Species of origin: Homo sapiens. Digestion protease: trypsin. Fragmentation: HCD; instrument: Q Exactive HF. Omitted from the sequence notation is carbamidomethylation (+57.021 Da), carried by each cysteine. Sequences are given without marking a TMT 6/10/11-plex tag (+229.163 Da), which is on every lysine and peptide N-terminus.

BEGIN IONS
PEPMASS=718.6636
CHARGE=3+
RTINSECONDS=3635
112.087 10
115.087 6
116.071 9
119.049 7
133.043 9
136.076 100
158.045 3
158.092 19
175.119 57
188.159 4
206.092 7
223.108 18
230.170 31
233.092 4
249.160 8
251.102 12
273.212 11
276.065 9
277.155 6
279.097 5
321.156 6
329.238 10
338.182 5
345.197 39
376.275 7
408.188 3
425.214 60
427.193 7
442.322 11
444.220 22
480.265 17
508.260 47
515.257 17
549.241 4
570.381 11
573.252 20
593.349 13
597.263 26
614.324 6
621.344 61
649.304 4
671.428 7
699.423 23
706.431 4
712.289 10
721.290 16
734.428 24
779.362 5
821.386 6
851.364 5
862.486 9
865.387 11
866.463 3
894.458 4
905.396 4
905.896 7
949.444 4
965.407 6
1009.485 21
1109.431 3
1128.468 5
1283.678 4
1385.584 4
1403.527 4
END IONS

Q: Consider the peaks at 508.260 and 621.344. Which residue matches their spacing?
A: The gap equals 113.084 and corresponds to leucine or isoleucine (L/I), which has a residue mass of 113.084.

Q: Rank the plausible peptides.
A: DYLLCDYNRDGDSYR
ID confidence: 0.99

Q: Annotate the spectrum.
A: 112.087 = imm R-NH3; 133.043 = imm C(cam); 136.076 = imm Y; 158.092 = y1-NH3; 175.119 = y1; 223.108 = internal-SY-CO; 230.170 = cleaved tag; 233.092 = internal-SY-H2O; 249.160 = internal-YL-CO; 251.102 = internal-SY; 276.065 = internal-CD; 277.155 = internal-YL; 279.097 = internal-DY; 321.156 = y2-NH3; 338.182 = y2; 345.197 = b1; 408.188 = y3-NH3; 425.214 = y3; 480.265 = a2; 508.260 = b2; 549.241 = internal-DYNR; 573.252 = y9^2; 593.349 = a3; 597.263 = y5; 621.344 = b3; 706.431 = a4; 712.289 = y6; 734.428 = b4; 779.362 = b10^2; 851.364 = y7-NH3; 865.387 = b12^2; 866.463 = a5; 894.458 = b5; 905.396 = y14^2; 905.896 = y14^2+i; 965.407 = y8-NH3; 1009.485 = b6; 1128.468 = y9-NH3; 1403.527 = y11-NH3

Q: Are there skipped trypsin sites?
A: 1 missed: after R9.

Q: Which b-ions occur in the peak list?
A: b1, b2, b3, b4, b5, b6, b10 and b12.